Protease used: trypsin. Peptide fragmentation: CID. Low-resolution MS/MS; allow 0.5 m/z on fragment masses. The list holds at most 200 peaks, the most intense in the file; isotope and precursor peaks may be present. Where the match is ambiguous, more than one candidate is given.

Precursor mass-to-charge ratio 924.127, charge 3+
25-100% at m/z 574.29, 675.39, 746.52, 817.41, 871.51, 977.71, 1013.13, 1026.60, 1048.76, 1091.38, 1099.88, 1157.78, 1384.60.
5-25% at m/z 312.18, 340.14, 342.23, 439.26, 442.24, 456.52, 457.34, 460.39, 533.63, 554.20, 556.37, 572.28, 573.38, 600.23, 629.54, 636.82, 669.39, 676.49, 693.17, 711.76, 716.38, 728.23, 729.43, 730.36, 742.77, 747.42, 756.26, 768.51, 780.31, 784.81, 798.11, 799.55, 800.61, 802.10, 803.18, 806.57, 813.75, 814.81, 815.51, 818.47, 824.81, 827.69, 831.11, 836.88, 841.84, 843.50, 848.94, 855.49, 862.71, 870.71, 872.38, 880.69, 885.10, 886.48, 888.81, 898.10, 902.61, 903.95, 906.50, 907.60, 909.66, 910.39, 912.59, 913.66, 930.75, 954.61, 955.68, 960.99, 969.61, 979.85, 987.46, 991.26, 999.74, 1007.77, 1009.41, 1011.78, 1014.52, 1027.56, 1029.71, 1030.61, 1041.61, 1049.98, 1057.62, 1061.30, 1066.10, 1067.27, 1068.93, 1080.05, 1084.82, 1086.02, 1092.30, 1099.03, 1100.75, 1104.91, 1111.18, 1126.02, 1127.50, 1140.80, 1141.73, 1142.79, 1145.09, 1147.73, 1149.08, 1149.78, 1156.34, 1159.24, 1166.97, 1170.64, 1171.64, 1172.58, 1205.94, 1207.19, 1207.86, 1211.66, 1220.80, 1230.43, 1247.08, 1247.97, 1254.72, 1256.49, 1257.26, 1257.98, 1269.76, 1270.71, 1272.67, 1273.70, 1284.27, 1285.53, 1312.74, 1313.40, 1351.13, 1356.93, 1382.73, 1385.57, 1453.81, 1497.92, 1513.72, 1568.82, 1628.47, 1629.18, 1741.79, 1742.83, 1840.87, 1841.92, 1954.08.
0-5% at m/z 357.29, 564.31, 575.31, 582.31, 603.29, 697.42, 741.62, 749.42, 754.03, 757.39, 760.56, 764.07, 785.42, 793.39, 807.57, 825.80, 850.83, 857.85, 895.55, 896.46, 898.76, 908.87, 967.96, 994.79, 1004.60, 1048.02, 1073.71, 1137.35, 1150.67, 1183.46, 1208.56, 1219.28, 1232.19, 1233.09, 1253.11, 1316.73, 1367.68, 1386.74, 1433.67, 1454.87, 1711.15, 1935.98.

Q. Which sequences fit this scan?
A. EEVVDPEDIDMLQDLVLAATNEALK [99%]

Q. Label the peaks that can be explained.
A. {"817.41": "y8", "746.52": "y7", "675.39": "y6", "1013.13": "b18++", "1026.60": "b9", "1099.88": "y20++", "1048.76": "b19++", "574.29": "y5", "871.51": "b15++", "1157.78": "y21++", "977.71": "b17++", "1029.71": "y10", "818.47": "y8 isotope", "747.42": "y7 isotope", "572.28": "b5", "1099.03": "b20++", "457.34": "b4", "1220.80": "b22++", "814.81": "b14++", "1256.49": "b23++ or y23++", "1027.56": "b9 isotope", "676.49": "y6 isotope", "439.26": "b4-H2O", "1207.19": "y22++", "669.39": "b6", "1741.79": "b15", "1272.67": "b11", "799.55": "y8-H2O", "1156.34": "b21++", "930.75": "y9", "1513.72": "b13", "1840.87": "b16", "460.39": "y4", "1742.83": "b15 isotope", "1273.70": "b11 isotope", "573.38": "b5 isotope", "1030.61": "y10 isotope", "1841.92": "b16 isotope", "556.37": "y5-H2O", "1954.08": "b17", "575.31": "y5 isotope"}

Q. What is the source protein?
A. Nucleoid-associated protein YaaK (yaaK, P24281), residues 60 to 84.

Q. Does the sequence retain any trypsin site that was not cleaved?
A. No site was missed.